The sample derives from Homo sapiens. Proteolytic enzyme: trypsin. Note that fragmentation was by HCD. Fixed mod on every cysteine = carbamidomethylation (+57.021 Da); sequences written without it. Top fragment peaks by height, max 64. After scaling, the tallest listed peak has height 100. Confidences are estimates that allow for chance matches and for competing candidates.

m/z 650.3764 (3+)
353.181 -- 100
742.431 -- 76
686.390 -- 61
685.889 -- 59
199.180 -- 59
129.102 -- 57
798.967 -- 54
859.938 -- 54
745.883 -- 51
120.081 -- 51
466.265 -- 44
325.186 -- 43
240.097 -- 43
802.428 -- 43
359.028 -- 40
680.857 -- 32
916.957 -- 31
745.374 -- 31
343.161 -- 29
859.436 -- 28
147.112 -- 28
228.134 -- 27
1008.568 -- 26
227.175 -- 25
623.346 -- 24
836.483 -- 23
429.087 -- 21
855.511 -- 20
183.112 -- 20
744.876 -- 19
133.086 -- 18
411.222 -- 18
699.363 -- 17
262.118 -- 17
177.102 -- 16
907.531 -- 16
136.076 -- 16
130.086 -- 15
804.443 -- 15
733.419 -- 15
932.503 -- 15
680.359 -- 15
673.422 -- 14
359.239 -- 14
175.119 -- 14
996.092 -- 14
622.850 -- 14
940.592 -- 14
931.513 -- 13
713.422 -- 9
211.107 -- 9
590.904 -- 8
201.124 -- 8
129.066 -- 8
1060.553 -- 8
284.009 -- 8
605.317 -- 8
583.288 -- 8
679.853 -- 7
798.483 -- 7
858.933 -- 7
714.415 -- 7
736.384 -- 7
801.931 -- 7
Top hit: (pyro)-QQILLSFKTAYGKDLIK
How sure: 99%
Next best: n/a
PTMs: cyclisation to pyroglutamate on the N-terminus
Chemical formula: C92H149N21O25
Species: Homo sapiens
Order not fixed by the main ion series: Q1-Q2, S6-K8, G12-I16
Fragment annotation: {"b3+": 353.181, "y13++": 742.431, "y12++ iso1": 686.390, "y12++": 685.889, "y1-H2O+": 129.102, "y14++": 798.967, "immonium F": 120.081, "b4+": 466.265, "a3+": 325.186, "b2+": 240.097, "y1+": 147.112, "y9+": 1008.568, "y7+": 836.483, "y15++": 855.511, "y8+": 907.531, "immonium Y": 136.076, "y1-NH3+": 130.086, "y13-H2O++": 733.419, "y6+": 673.422}